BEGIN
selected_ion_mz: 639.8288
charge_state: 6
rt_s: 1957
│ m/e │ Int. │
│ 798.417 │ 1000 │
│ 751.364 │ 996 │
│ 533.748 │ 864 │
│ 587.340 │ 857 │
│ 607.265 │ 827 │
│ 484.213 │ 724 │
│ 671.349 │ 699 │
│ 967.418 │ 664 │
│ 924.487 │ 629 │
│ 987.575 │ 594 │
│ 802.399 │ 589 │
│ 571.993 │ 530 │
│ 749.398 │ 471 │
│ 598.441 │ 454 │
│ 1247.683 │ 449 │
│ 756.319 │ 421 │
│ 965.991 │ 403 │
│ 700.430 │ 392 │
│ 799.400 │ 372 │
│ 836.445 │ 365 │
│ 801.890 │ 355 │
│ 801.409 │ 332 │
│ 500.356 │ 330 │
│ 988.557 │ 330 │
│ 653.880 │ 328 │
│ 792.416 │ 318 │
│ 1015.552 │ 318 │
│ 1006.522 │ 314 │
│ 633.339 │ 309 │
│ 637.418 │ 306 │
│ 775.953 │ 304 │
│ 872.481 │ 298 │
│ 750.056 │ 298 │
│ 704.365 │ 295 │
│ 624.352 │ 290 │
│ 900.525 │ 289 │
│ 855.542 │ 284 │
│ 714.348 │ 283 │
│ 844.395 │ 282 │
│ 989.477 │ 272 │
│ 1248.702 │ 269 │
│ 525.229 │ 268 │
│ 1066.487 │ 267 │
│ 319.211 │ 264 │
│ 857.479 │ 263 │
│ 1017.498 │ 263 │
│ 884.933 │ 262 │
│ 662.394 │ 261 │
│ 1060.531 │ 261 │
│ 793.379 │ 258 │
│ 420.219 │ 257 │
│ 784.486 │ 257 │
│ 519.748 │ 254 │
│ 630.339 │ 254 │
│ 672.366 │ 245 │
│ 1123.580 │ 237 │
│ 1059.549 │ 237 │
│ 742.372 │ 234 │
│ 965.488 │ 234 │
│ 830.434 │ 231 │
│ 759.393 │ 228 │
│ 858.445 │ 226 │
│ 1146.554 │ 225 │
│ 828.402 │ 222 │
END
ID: NGDRPESPNVM[+15.9949]IIFTDGGTHKSSKPYSTVLPTLEK selected as M+2
Assignment confidence: 0.90
Runners-up: none
Molecular formula: C167H267N45O56S; Calculated monoisotopic mass: 3830.9149 Da; Matched intensity: 38%; Bond coverage: 13 of 34; From protein: VWFA domain-containing protein (PMEA_00009234, A0AAU9WQ06); Residues: 122-156; Measured neutral mass: 3832.929 Da (M+2 peak); Residues whose order the peaks leave open: N1-S7, P8-N9, G17-K24, P25-Y26, T28-V29, P31-K35
Marked peaks:
b9++: 484.213
b10-NH3++: 525.229
b10++: 533.748
y5: 587.340
b11++: 607.265
y11++: 624.352
y6: 700.430
y21+++: 749.398
b7: 756.319
y22+++: 798.417
b15++: 844.395
y8: 900.525
b9: 967.418
y9: 987.575
y19++: 1015.552
b10: 1066.487
y21++: 1123.580
y11: 1247.683

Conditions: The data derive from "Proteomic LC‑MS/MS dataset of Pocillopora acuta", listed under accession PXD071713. The sample comes from Pocillopora acuta. The sample: material: whole larvae (pool of 10); time: planula larva. The peptides come from proteins digested with trypsin. Run on Q Exactive HF, fragmented with HCD.